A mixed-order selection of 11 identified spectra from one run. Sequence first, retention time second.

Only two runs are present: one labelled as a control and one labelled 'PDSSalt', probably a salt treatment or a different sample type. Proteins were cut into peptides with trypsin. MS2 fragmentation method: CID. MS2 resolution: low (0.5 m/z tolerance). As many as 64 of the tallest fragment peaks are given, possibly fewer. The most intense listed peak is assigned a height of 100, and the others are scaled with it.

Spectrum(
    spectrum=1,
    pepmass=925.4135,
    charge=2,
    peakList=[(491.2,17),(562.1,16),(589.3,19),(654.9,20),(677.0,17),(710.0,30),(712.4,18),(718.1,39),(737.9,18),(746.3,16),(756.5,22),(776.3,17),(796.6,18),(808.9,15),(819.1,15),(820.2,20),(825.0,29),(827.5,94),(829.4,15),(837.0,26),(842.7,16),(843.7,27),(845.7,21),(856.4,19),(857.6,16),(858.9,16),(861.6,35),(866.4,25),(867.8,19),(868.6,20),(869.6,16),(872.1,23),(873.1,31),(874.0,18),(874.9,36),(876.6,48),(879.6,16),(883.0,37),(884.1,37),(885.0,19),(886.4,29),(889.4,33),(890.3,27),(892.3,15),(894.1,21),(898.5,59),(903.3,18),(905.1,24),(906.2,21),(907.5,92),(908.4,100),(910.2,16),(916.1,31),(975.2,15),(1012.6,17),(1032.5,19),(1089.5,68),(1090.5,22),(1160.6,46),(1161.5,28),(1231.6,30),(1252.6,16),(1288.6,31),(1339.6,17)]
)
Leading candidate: YPDDAGAAGGAESVGDELR
Reliability: very strong, 99%
What each peak is:
1089.5 y11
1160.6 y12
916.1 p-H2O^2+
1288.6 y14
1231.6 y13
1161.5 y12 13C
1090.5 y11 13C
1032.5 y10
589.3 y5
737.9 y16^2+
491.2 b4
Elution time: 49.1 minutes

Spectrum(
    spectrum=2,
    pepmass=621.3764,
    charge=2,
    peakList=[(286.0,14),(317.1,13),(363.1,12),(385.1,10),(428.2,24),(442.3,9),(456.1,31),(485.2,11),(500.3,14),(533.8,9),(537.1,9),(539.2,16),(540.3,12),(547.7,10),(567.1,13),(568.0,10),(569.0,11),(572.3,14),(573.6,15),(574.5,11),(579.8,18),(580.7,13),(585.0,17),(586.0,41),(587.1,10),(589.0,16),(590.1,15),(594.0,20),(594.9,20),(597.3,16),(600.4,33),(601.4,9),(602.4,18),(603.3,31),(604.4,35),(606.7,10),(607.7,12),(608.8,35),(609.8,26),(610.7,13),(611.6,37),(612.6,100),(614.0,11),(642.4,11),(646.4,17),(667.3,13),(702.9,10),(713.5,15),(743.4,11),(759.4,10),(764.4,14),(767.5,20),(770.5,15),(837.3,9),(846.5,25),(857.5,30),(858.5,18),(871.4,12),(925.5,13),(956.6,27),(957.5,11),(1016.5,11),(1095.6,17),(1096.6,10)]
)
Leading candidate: DAVVSGLGLLGIK
Reliability: very strong, 99%
What each peak is:
612.6 p-H2O^2+
600.4 y6
857.5 y9
956.6 y10
858.5 y9 13C
1095.6 b12
713.5 y7
770.5 y8
286.0 b3
317.1 y3
925.5 b10
957.5 y10 13C
642.4 b7
385.1 b4
1096.6 b12 13C
601.4 y6 13C
Elution time: 76.6 minutes

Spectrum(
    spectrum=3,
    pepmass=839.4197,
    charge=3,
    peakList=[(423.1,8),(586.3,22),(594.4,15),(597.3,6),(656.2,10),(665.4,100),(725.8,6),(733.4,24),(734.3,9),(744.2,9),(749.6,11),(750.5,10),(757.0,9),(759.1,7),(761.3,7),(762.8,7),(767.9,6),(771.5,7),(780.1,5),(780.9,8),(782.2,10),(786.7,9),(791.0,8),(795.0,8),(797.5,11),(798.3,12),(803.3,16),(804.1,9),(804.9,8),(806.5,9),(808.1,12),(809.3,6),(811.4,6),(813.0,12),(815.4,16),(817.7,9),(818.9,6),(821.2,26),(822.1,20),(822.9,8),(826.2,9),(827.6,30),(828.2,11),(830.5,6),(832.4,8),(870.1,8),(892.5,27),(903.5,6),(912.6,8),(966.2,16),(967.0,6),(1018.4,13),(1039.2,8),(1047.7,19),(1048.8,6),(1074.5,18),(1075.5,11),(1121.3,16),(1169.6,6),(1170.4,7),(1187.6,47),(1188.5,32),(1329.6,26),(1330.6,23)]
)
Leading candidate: QFIQQGLSDGLPDVDAVFYFTR
Reliability: very strong, 99%
What each peak is:
665.4 y11^2+
1187.6 b11
1188.5 b11 13C
892.5 b17^2+
1329.6 y11
733.4 y5
1330.6 y11 13C
586.3 y4
1047.7 b19^2+
1074.5 b10
815.4 b7
966.2 b18^2+
1121.3 y20^2+ or b20^2+
594.4 b11^2+
1018.4 y8
808.1 y14^2+
797.5 b7-H2O
1075.5 b10 13C
734.3 y5 13C
423.1 y3
832.4 y6
1169.6 b11-H2O
903.5 y7
Elution time: 91.1 minutes

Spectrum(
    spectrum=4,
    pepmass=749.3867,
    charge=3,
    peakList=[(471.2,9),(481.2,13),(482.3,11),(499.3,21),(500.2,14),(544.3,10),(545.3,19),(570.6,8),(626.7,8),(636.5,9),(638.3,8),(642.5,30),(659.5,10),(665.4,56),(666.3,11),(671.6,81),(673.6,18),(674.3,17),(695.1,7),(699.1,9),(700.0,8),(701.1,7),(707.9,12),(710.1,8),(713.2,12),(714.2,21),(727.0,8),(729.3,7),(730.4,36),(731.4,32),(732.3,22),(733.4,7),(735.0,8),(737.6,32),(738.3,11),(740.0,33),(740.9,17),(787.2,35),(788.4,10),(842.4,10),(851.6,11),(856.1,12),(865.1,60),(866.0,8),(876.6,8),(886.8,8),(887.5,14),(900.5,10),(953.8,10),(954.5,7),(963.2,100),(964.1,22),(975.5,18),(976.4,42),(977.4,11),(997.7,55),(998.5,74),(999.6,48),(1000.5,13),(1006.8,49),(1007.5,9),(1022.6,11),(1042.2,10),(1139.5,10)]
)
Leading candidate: YASPVPAHVDHTAILEAPETK
Reliability: very strong, 99%
What each peak is:
963.2 y18^2+
671.6 y19^3+
865.1 y16^2+
1006.8 y19^2+
730.4 b14^2+
787.2 y7 or b15^2+
642.5 y18^3+
545.3 y5
851.6 b16^2+
900.5 y8
1042.2 y20^2+
638.3 b12^2+
886.8 b17^2+
695.1 y20^3+
Elution time: 44.6 minutes

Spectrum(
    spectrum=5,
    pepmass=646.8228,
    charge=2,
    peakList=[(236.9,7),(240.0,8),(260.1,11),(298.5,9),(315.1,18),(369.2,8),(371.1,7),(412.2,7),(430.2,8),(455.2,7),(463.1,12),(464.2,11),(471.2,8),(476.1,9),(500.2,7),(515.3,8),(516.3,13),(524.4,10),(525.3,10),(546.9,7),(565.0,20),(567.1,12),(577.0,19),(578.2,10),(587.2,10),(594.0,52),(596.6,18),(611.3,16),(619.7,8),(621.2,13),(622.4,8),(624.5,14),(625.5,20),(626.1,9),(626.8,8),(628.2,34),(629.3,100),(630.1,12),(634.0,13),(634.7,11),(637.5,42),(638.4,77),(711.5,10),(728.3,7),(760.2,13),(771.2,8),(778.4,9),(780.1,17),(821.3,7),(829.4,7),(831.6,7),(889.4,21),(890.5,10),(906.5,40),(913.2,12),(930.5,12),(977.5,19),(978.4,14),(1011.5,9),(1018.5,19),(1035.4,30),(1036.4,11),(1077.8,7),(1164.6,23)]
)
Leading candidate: KEEELVTGMEK
Reliability: very strong, 99%
What each peak is:
629.3 b5
637.5 p-H2O^2+
906.5 y8
1035.4 y9
1164.6 y10
889.4 y8-NH3
1018.5 y9-NH3
315.1 b5^2+
611.3 b5-H2O
516.3 b4
630.1 b5 13C
1036.4 y9 13C
464.2 y4
890.5 y8-NH3 13C
369.2 b3-H2O
240.0 b2-H2O
728.3 b6
829.4 b7
Elution time: 27.5 minutes

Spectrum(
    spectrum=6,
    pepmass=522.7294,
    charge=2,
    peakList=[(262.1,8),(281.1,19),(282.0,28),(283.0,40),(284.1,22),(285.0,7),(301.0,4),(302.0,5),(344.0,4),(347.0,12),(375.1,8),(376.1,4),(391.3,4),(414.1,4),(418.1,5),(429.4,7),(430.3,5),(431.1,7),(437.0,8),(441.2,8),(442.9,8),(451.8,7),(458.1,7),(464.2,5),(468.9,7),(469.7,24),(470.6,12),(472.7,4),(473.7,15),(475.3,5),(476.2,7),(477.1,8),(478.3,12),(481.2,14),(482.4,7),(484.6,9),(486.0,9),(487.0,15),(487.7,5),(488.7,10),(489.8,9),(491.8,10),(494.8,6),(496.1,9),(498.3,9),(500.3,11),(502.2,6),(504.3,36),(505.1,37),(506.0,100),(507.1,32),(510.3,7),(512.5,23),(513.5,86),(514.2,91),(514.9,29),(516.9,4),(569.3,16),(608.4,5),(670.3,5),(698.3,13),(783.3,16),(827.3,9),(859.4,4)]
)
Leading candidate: C(+57.02)GEEGHISR
Reliability: very strong, 99%
What each peak is:
513.5 p-H2O^2+
783.3 b7
569.3 y5
698.3 y6
347.0 b3
827.3 y7
262.1 y2
375.1 y3
476.2 b4
458.1 b4-H2O
670.3 b6
Elution time: 11.5 minutes

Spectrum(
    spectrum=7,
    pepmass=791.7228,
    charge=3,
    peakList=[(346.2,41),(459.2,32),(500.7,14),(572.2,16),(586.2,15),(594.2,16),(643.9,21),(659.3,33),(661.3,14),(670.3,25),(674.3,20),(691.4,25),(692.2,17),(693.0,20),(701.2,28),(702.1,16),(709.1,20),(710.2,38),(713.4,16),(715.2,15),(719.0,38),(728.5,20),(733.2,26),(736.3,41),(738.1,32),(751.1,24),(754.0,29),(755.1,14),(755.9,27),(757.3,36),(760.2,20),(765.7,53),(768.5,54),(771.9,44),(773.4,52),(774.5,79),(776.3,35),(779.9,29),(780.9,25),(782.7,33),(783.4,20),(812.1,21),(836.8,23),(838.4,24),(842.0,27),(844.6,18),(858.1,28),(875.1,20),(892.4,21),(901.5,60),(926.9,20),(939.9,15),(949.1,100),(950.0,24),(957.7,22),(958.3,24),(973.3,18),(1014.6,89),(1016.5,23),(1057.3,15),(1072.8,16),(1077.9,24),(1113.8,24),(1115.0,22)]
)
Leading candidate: AEEQQDPFELVADELSILGNR
Reliability: very strong, 99%
What each peak is:
949.1 b17-H2O^2+
1014.6 b18^2+
901.5 y8
346.2 y3
659.3 y6
459.2 y4
701.2 b6
858.1 b15^2+
670.3 b12-H2O^2+
958.3 y17^2+ or b17^2+
1016.5 y9
892.4 b16-H2O^2+
643.9 b11^2+
572.2 y5
702.1 b6 13C
594.2 b10^2+ or y11^2+
1057.3 b9-NH3
586.2 b5
715.2 y13^2+
Elution time: 100.1 minutes

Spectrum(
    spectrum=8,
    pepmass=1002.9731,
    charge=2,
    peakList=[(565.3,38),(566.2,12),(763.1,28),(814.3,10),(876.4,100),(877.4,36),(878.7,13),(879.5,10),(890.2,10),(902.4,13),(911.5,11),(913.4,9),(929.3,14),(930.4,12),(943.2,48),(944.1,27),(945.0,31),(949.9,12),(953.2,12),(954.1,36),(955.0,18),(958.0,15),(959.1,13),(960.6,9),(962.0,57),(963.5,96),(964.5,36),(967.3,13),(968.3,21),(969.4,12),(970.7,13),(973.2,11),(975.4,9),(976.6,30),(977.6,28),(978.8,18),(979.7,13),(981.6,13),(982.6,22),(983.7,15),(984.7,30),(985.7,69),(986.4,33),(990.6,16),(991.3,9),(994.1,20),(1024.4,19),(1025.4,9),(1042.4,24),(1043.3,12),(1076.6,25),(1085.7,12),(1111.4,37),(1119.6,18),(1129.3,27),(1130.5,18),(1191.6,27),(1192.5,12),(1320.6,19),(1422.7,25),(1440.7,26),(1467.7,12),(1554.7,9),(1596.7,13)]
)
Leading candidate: FTSDSFEDLSPTIGVDFK
Reliability: very strong, 99%
What each peak is:
876.4 y8
963.5 y9
565.3 y5
1111.4 b10-H2O
877.4 y8 13C
964.5 y9 13C
1191.6 y11
1129.3 b10
1440.7 b13
1422.7 b13-H2O
1076.6 y10
1042.4 b9
994.1 p-H2O^2+
1024.4 b9-H2O
1320.6 y12
929.3 b8
1596.7 b15
1192.5 y11 13C
566.2 y5 13C
1043.3 b9 13C
1467.7 y13
814.3 b7
1025.4 b9-H2O 13C
1554.7 y14
Elution time: 75.5 minutes

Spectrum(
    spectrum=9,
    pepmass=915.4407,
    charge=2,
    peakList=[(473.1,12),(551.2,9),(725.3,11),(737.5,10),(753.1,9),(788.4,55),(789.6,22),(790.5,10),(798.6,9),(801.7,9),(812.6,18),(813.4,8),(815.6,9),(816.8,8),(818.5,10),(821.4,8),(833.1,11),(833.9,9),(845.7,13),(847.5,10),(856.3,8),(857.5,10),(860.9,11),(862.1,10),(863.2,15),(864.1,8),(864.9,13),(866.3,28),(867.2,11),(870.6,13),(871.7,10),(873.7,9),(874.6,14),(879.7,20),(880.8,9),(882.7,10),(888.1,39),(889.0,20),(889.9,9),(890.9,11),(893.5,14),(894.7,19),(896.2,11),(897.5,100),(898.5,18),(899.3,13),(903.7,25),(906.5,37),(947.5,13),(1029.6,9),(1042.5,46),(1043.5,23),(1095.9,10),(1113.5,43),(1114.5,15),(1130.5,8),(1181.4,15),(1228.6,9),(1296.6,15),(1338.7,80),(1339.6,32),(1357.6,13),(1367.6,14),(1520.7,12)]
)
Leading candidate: FSQEPKPIDWEYYK
Reliability: very strong, 99%
What each peak is:
1338.7 y10
788.4 y5
1042.5 b9
1113.5 y8
906.5 p-H2O^2+
1339.6 y10 13C
1043.5 b9 13C
1114.5 y8 13C
1357.6 b11
473.1 y3
1520.7 b12
798.6 y12^2+
1228.6 b10
Elution time: 52.0 minutes

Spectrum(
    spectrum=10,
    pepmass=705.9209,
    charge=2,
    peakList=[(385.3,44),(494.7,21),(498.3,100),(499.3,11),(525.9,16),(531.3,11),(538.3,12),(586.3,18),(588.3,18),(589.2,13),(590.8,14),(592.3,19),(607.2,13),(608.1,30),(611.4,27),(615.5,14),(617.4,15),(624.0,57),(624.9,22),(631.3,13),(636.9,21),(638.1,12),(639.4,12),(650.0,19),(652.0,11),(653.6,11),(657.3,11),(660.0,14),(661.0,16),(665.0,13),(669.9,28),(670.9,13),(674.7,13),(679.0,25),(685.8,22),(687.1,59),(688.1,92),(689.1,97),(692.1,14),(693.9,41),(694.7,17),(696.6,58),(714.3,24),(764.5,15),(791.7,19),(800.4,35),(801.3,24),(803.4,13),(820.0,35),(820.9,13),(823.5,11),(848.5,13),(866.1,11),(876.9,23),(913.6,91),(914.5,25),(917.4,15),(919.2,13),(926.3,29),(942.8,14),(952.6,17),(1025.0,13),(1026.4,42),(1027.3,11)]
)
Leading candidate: (-17.03)-QALYELVILPLR
Reliability: very strong, 98%
What each peak is:
498.3 y4
913.6 b8
696.6 p-H2O^2+
385.3 y3
1026.4 b9
800.4 b7
611.4 y5
914.5 b8 13C
801.3 b7 13C
588.3 b5
952.6 y8
1027.3 b9 13C
823.5 y7
499.3 y4 13C
Elution time: 103.2 minutes

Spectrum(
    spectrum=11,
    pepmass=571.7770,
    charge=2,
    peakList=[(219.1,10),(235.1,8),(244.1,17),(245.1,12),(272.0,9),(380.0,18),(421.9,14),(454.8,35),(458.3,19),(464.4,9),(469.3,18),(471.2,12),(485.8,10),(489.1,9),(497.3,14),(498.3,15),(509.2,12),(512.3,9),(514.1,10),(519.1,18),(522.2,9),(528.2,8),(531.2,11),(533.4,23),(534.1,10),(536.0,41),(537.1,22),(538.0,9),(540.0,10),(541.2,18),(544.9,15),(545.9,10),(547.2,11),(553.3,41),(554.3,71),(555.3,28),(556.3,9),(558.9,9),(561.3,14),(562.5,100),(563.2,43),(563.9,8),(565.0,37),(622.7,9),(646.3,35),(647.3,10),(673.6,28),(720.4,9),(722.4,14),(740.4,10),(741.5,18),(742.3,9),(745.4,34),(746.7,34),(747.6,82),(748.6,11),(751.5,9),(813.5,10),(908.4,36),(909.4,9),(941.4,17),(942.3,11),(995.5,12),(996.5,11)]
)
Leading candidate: FSYVDQAGQK
Reliability: very strong, 99%
What each peak is:
562.5 p-H2O^2+
908.4 y8
646.3 y6
454.8 y8^2+
745.4 y7
469.3 a4
380.0 b3-H2O
498.3 y9^2+
722.4 b6-H2O
497.3 b4
995.5 y9
531.2 y5
647.3 y6 13C
740.4 b6
909.4 y8 13C
235.1 b2
Elution time: 30.6 minutes